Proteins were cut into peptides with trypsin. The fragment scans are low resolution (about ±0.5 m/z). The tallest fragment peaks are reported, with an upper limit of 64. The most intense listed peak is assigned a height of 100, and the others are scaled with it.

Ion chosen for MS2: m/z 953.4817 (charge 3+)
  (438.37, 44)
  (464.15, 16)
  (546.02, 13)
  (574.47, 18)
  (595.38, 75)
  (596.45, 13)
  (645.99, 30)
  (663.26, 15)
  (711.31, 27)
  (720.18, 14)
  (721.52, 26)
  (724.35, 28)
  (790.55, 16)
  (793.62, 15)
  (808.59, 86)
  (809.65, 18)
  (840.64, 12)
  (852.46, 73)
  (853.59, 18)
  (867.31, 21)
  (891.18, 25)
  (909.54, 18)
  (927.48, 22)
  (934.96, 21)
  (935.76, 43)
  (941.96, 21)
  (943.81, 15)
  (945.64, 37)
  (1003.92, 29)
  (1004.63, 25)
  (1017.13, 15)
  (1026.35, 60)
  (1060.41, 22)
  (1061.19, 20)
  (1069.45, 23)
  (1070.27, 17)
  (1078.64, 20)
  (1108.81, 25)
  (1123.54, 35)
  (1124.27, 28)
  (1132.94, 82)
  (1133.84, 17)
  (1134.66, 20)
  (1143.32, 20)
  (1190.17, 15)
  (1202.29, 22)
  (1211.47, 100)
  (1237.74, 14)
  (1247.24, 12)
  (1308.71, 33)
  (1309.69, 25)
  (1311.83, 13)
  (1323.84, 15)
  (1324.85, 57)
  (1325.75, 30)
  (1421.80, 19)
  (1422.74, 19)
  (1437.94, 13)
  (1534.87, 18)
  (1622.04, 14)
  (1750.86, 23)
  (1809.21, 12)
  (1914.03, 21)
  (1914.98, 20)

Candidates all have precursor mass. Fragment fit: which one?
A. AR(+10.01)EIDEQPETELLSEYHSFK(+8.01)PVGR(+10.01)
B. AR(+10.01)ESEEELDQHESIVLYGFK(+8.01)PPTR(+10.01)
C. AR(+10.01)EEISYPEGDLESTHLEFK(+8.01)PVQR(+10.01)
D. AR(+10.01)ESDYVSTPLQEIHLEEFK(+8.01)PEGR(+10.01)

A
Matched b and y fragment ions: 30 for A, 3 for B, 1 for C and 1 for D.

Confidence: 0.99
Matched peaks:
| m/z | ion |
|---|---|
| 438.37 | y4 |
| 574.47 | y5 |
| 721.52 | y6 |
| 808.59 | y7 |
| 945.64 | y8 |
| 1108.81 | y9 |
| 1237.74 | y10 |
| 1324.85 | y11 |
| 1437.94 | y12 |
| 840.64 | y14^2 |
| 891.18 | y15^2 |
| 1003.92 | y17^2 |
| 1132.94 | y19^2 |
| 1190.17 | y20^2 |
| 595.38 | b5 |
| 724.35 | b6 |
| 852.46 | b7 |
| 1078.64 | b9 |
| 1308.71 | b11 |
| 1421.80 | b12 |
| 1534.87 | b13 |
| 1750.86 | b15 |
| 1914.03 | b16 |
| 1026.35 | b17^2 |
| 1069.45 | b18^2 |
| 1143.32 | b19^2 |
| 1211.47 | b20^2 |
| 790.55 | y7-18 |
| 1017.13 | b17-18^2 |
| 1202.29 | b20-18^2 |
| 596.45 | b5+i |
| 809.65 | y7+i |
| 853.59 | b7+i |
| 1309.69 | b11+i |
| 1325.75 | y11+i |
| 1422.74 | b12+i |
| 1914.98 | b16+i |